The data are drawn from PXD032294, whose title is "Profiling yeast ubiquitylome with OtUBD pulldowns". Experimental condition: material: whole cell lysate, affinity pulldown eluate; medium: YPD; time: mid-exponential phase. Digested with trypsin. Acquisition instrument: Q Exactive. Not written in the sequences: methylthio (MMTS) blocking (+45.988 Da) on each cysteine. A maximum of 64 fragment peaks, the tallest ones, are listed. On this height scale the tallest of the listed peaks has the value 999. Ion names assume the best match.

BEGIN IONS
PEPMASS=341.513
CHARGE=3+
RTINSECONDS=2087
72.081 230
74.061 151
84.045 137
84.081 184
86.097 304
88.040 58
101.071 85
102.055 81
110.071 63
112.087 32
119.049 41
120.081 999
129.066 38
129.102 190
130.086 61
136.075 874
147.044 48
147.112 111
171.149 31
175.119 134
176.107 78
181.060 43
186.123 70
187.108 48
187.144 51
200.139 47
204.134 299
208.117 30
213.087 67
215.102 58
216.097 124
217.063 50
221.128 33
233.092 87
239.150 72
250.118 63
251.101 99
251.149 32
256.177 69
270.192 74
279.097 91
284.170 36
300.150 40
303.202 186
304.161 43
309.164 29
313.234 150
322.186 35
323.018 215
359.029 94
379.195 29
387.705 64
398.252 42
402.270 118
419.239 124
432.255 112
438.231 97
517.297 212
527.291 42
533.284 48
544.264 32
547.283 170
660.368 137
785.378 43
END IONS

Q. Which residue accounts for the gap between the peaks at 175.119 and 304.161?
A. Observed 129.042, residue mass 129.043, matched to glutamate (E).

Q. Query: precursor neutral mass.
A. With 1.00728 as the proton mass, (m/z − 1.00728) × 3 = 1021.517 Da.

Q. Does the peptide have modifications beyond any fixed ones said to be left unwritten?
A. No.

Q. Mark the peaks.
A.
175.12,y1 +R
304.16,y2 +E
432.26,y3 +K
547.28,y4 +D
660.37,y5 +L
387.71,y6++ +N
438.23,y7++ +T
208.12,y3-NH3++
379.20,y6-NH3++
221.13,a2
74.06,T immonium
84.05,E-H2O immonium
84.08,K-NH3 immonium
86.10,L/I immonium
88.04,D immonium
102.06,E immonium
112.09,R-NH3 immonium
120.08,F immonium

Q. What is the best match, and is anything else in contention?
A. FTNLDKER
Confidence: very strong